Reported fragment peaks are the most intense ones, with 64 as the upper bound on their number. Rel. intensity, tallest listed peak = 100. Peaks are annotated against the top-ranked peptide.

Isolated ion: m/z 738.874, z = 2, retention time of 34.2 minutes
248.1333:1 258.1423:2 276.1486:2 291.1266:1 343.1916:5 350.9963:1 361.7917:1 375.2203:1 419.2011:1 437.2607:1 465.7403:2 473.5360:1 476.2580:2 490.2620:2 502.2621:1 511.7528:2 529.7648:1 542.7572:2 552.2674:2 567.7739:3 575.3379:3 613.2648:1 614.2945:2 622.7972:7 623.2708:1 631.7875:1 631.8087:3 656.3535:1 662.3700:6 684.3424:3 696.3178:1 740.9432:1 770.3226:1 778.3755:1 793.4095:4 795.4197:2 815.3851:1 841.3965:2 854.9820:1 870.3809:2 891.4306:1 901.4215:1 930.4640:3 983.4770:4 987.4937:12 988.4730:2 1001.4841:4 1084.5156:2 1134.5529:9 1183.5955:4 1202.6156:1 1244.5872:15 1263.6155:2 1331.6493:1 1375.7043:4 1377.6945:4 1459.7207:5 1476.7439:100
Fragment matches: 375.2203 y3+ +VEK; 575.3379 y5+ +VT; 662.3700 y6+ +S; 793.4095 y7+ +M; 930.4640 y8+ +H; 465.7403 y8++; 987.4937 y9+ +G; 1134.5529 y10+ +F; 567.7739 y10++; 631.8087 y11++ +Q; 1375.7043 y12+ +L; 343.1916 b3+ +TLQ; 490.2620 b4+ +F; 684.3424 b6+ +GH; 815.3851 b7+ +M; 1001.4841 b9+ +SV; 258.1423 y2-H2O+; 1244.5872 y11-H2O+; 622.7972 y11-H2O++; 983.4770 b9-H2O+; 1084.5156 b10-H2O+; 542.7572 b10-H2O++; 1183.5955 b11-H2O+; 1476.7439 parent+
Ranked matches:
* TLQFGHMSVTVEK (confidence 99%)
Modified residues: none | Matched intensity: 78% | Bonds covered: 10 of 12 | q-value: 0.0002 | Precursor neutral mass: 1475.733 Da

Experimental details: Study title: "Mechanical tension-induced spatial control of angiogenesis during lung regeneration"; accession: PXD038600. The material is from Mus musculus. Conditions of this sample: strain: C57BL/6; material: lung; extract: extracellular matrix. Digestion: trypsin. The measurements were made on Q Exactive HF.